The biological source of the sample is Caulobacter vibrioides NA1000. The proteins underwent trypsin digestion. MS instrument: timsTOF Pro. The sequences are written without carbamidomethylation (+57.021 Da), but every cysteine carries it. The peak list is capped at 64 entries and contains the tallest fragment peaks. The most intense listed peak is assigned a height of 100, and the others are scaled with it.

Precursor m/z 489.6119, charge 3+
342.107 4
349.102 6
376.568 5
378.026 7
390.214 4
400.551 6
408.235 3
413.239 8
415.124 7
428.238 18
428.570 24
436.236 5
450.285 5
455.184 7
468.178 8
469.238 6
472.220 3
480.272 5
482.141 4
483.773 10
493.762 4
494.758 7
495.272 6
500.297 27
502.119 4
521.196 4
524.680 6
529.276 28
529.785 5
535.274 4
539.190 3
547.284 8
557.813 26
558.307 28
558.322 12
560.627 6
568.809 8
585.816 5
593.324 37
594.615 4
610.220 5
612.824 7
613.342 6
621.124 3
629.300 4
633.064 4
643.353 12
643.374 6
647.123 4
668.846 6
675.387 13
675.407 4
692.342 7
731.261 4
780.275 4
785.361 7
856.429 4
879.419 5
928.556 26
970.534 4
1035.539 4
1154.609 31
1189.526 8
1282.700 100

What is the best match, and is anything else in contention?
* ALPADAPRPGAFRK, probability 99%

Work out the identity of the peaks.
408.235,PRPG internal
428.238,y12^3
428.570,y12^3 13C
436.236,b9-H2O^2
450.285,y3
500.297,y9^2
557.813,y10^2
593.324,y11^2
675.387,y6
928.556,y8
1282.700,y12